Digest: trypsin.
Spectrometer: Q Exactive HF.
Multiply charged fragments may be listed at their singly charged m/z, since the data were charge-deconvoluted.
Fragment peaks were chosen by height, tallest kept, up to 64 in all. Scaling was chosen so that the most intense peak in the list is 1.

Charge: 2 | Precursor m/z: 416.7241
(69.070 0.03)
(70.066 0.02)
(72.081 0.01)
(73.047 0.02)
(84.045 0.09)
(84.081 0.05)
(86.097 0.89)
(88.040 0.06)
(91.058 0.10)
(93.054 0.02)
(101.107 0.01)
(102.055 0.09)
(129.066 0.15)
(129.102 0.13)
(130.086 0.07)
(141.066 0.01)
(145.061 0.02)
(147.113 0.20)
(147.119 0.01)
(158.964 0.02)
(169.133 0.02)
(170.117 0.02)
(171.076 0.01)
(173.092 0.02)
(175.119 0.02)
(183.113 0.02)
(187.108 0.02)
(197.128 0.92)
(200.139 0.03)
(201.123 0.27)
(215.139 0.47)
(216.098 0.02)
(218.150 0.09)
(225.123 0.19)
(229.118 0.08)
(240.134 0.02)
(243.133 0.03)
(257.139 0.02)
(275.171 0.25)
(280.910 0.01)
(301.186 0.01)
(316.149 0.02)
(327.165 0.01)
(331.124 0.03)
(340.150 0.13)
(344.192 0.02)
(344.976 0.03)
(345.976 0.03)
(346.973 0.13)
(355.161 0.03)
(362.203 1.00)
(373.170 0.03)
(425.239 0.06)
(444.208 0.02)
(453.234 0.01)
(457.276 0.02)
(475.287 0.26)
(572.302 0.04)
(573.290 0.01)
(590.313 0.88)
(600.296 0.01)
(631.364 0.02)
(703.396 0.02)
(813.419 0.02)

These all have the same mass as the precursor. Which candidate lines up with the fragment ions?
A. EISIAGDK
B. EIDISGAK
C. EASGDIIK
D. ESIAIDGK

B, namely EIDISGAK.

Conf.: 99%
Assignments:
84.045,imm E-H2O
84.081,imm K-NH3
86.097,imm L/I
88.040,imm D
101.107,imm K
102.055,a1
129.066,int GA
129.102,y1-H2O
130.086,y1-NH3
145.061,int SG
147.113,y1
173.092,y4-NH3^2
200.139,y2-H2O
201.123,y2-NH3
215.139,a2
216.098,int SGA
218.150,y2
225.123,b2-H2O
229.118,int ID
243.133,b2
275.171,y3
316.149,int DIS
340.150,b3-H2O
344.192,y4-H2O
362.203,y4
373.170,int DISG
453.234,b4-H2O
457.276,y5-H2O
475.287,y5
572.302,y6-H2O
573.290,y6-NH3
590.313,y6
703.396,y7